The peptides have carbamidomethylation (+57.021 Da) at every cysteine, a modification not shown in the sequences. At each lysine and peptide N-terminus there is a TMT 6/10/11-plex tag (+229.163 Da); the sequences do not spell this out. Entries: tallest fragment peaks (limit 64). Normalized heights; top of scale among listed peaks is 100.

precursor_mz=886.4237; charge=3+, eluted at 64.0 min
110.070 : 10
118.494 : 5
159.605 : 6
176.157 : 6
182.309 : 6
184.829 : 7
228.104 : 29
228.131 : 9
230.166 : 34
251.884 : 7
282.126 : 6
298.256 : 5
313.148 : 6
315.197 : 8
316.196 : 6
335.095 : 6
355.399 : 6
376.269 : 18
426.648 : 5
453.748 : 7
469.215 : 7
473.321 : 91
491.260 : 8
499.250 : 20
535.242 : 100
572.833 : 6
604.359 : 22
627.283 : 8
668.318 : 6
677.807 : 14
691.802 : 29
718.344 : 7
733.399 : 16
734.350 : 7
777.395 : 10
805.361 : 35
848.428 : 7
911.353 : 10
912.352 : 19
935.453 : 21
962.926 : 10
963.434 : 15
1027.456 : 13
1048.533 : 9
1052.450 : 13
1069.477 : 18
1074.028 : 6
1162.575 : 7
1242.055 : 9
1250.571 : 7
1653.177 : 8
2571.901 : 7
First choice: SSSFRCDPSEINISDEMPK (99%)
Mods: only the fixed ones
Molecular formula: C106[13C]8H183N27[15N]2O39S2
Backbone bonds with an ion: 12 of 18
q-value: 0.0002
Species: Mus musculus
Measured neutral mass: 2656.249 Da
Peaks accounted for:
| m/z | ion |
|---|---|
| 228.131 | IN internal |
| 230.166 | whole tag |
| 376.269 | y1 |
| 469.215 | b6-NH3²⁺ |
| 473.321 | y2 |
| 491.260 | b3 |
| 535.242 | b7²⁺ |
| 604.359 | y3 |
| 627.283 | b9²⁺ |
| 691.802 | b10²⁺ |
| 733.399 | y4 |
| 777.395 | b5-NH3 |
| 805.361 | b12²⁺ |
| 848.428 | y5 |
| 935.453 | y6 |
| 962.926 | b15²⁺ |
| 963.434 | b15²⁺ iso1 |
| 1027.456 | b16²⁺ |
| 1048.533 | y7 |
| 1052.450 | b7-NH3 |
| 1069.477 | b7 |
| 1162.575 | y8 |

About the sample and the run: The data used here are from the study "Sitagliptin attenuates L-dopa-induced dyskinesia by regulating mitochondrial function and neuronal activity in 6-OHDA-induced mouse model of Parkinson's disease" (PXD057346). Taxonomy: Mus musculus. Digestion was done with trypsin. Fragment spectra were generated by HCD and measured on Orbitrap Exploris 240.